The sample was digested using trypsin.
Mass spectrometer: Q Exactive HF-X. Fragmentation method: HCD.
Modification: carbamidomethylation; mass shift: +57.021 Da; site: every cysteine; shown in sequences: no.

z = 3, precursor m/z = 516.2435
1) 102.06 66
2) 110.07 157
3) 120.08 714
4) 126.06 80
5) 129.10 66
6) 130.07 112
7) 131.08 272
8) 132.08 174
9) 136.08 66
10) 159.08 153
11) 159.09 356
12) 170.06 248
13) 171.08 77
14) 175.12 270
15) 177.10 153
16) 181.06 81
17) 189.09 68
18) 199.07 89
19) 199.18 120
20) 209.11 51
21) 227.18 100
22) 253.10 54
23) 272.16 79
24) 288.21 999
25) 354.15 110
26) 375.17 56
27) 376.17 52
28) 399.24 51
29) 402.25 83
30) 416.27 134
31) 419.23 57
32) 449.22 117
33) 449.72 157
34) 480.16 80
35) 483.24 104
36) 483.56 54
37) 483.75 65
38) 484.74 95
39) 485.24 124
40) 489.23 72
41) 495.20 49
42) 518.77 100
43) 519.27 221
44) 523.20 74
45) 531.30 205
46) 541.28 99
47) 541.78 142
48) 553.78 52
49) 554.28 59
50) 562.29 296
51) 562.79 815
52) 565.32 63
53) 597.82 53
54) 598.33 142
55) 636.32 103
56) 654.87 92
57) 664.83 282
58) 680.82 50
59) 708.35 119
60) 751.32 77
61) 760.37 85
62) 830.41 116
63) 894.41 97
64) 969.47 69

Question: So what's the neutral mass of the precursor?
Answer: 1545.709 Da, found by subtracting 1.00728 from the m/z and multiplying the difference by 3.

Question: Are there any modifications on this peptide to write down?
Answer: Yes, as follows: oxidation on M8.

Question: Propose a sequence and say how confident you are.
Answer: WTDHIDTM(ox)DQLR [confident, 99%]

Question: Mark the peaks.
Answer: 110.07 [immonium H]; 159.09 [immonium W]; 175.12 [y1]; 288.21 [y2]; 354.15 [TDH internal]; 375.17 [a3]; 399.24 [y3-NH3]; 416.27 [y3]; 531.30 [y4]; 680.82 [y11 2+]; 830.41 [y7-CH4SO]; 894.41 [y7]